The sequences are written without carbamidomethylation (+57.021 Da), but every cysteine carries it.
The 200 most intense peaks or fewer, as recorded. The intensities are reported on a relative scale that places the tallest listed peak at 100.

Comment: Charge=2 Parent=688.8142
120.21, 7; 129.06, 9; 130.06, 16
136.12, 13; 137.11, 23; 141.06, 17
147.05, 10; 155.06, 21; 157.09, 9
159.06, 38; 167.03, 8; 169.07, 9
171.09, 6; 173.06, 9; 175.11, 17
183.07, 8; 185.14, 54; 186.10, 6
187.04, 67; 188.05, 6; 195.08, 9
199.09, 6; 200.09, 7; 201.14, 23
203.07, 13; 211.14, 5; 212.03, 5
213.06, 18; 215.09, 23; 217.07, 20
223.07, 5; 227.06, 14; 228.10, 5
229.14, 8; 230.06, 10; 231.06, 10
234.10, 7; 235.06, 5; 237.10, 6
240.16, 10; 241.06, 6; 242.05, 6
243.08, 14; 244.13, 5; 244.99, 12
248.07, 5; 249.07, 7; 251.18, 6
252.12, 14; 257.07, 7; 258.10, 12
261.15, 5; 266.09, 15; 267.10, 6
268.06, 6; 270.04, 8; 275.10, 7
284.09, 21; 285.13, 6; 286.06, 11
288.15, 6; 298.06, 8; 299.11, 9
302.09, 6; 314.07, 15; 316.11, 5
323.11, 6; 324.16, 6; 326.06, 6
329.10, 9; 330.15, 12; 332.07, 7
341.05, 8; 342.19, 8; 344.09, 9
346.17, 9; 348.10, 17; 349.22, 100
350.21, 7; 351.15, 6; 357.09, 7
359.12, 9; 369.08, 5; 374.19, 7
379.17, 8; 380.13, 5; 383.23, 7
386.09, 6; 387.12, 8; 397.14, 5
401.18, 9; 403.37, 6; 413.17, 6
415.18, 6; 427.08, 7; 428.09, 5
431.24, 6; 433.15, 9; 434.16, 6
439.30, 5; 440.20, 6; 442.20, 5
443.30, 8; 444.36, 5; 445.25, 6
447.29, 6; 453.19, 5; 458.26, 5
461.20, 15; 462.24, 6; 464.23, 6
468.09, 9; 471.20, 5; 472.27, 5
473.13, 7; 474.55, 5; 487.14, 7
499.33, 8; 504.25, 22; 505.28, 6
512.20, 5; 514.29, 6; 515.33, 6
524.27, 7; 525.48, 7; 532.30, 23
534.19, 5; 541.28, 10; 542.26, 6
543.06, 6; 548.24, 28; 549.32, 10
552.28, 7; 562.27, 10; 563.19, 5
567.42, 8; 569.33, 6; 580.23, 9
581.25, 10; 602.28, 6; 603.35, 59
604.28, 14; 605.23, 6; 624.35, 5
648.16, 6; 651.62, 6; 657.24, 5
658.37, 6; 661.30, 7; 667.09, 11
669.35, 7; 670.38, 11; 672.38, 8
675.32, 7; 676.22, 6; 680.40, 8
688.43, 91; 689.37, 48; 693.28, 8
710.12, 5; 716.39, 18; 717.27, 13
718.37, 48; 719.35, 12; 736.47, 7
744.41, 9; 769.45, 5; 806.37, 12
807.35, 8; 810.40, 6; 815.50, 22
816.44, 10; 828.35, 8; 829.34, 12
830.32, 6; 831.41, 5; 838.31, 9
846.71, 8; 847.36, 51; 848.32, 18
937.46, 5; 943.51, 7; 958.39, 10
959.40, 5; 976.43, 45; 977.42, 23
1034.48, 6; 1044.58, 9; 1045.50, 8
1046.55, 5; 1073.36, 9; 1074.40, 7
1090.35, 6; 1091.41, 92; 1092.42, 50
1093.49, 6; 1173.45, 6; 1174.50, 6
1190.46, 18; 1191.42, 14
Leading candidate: GEVDEEDAALYR[+10.0083]
Confidence: 99%
Modified residues: a heavy SILAC label on R12
Elemental formula: C51[13C]6H87N11[15N]4O24
Mass error: +0.5 ppm
Bonds covered: 10 of 11
From protein: Chaperone Ric-8A (RIC8A, Q9NPQ8)
Protein positions: 238-249
Order taken from the database: G1-E2
Fragment annotation: y1 at 185.14 | y2 at 348.10 | y3 at 461.20 | y4 at 532.30 | y5 at 603.35 | y6 at 718.37 | y7 at 847.36 | y8 at 976.43 | y9 at 1091.41 | y10 at 1190.46 | b2 at 187.04 | b3 at 286.06 | b4 at 401.18 | y2-H2O at 330.15 | y4-H2O at 514.29 | y8-H2O at 958.39 | b2-H2O at 169.07 | b4-H2O at 383.23 | b5-H2O at 512.20 | b11-H2O at 1174.50 | a2 at 159.06 | a3 at 258.10 | imm. Y at 136.12 | y5 iso1 at 604.28 | y6 iso1 at 719.35 | y7 iso1 at 848.32 | y8 iso1 at 977.42 | y9 iso1 at 1092.42 | y10 iso1 at 1191.42

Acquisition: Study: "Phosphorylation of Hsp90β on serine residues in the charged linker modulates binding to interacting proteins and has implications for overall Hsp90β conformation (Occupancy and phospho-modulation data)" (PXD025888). The origin of the sample is Homo sapiens. Acquisition was done on Orbitrap Fusion. Fragment masses are of low resolution, good to about 0.5 m/z.